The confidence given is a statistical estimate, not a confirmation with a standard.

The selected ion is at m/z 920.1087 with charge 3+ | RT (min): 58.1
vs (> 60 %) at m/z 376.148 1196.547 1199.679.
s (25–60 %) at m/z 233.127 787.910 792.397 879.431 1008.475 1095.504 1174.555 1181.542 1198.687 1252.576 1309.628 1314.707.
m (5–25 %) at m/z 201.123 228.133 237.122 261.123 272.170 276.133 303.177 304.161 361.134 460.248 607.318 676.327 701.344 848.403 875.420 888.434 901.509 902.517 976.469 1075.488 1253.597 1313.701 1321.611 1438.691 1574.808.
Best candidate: SASDITAKGDEVFQLTSESGQFGVER (high)
Calculated mass: 2757.3093 Da; Organism: Phaeodactylum tricornutum; Stretches of unproven order: S1-D4, I5-E11, F13-Q14, G20-Q21, G23-V24, E25-R26
Matched peaks: y2 at 304.161 | y4 at 460.248 | y5 at 607.318 | y7 at 792.397 | y8 at 879.431 | y9 at 1008.475 | y10 at 1095.504 | y11 at 1196.547 | y12 at 1309.628 | b4 at 361.134 | b11 at 1075.488 | b12 at 1174.555

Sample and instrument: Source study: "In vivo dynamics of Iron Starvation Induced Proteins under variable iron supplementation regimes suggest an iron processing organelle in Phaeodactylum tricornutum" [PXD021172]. Species: Phaeodactylum tricornutum. The sample: material: cells. Enzyme: trypsin. Spectra were acquired on Q Exactive Plus.